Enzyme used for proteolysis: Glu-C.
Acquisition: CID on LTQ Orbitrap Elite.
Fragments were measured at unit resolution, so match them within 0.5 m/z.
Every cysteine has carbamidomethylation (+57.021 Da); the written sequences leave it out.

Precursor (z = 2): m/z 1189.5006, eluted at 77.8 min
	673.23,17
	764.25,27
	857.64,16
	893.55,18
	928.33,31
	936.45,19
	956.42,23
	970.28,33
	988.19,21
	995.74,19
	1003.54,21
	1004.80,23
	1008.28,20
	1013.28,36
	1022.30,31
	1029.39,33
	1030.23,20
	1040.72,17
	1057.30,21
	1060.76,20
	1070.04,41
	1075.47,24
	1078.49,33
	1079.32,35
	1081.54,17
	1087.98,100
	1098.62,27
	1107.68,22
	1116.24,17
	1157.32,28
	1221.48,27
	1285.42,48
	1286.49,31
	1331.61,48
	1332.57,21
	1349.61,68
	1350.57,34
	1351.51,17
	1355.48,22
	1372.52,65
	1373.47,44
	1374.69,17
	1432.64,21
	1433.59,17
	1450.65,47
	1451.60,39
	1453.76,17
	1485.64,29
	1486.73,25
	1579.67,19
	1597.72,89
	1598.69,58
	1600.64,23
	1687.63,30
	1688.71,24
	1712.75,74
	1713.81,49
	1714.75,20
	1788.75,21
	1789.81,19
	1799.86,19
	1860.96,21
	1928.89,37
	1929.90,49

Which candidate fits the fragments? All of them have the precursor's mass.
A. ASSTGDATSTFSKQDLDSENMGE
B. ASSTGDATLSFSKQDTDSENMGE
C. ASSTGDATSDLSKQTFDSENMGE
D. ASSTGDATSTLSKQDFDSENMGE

ASSTGDATSDLSKQTFDSENMGE (C).

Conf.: very strong, 99%
Peak assignments: 673.23 [b(8)-H2O] | 764.25 [y(7)-NH3] | 928.33 [y(8)] | 988.19 [y(18)^2] | 1029.39 [y(9)] | 1030.23 [y(9) iso1] | 1075.47 [b(12)-H2O] | 1157.32 [y(10)] | 1221.48 [b(13)] | 1285.42 [y(11)] | 1286.49 [y(11) iso1] | 1331.61 [b(14)-H2O] | 1349.61 [b(14)] | 1350.57 [b(14) iso1] | 1355.48 [y(12)-NH3] | 1372.52 [y(12)] | 1373.47 [y(12) iso1] | 1432.64 [b(15)-H2O] | 1450.65 [b(15)] | 1451.60 [b(15) iso1] | 1485.64 [y(13)] | 1486.73 [y(13) iso1] | 1579.67 [b(16)-H2O] | 1597.72 [b(16)] | 1598.69 [b(16) iso1] | 1600.64 [y(14)] | 1687.63 [y(15)] | 1688.71 [y(15) iso1] | 1712.75 [b(17)] | 1713.81 [b(17) iso1] | 1788.75 [y(16)] | 1789.81 [y(16) iso1] | 1799.86 [b(18)] | 1928.89 [b(19)] | 1929.90 [b(19) iso1]